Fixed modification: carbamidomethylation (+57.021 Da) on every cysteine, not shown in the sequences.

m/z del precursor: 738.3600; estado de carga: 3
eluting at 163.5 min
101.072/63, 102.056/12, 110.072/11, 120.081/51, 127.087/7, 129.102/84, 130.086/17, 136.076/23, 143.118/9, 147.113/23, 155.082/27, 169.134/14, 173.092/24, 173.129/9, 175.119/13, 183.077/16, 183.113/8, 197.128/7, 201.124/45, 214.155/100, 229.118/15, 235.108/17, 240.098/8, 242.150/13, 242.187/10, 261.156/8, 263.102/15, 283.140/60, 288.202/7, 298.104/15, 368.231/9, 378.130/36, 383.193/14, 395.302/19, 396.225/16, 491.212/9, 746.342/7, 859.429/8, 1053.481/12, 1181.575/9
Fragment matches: 147.113 is y1 | 1053.481 is y9 | 1181.575 is y10 | 129.102 is y1-18 | 130.086 is y1-17 | 183.077 is b2-18 | 298.104 is b3-18 | 102.056 is a1 | 173.092 is a2 | 378.130 is int DFD | 491.212 is int DIDF | 120.081 is imm F
Ranked matches:
1. EADIDFDIIKNDNDTFTVK, probability 60%
Precursor neutral mass: 2212.058 Da

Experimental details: The sample comes from Homo sapiens. Sample conditions: strain: HUVEC (primary human umbilical vein endothelial cells); material: endothelial cells; extract: cytoplasmic protein fraction; treatment: untreated control; method: Q Exactive, data-dependent acquisition, label-free. Method used for fragmentation: HCD.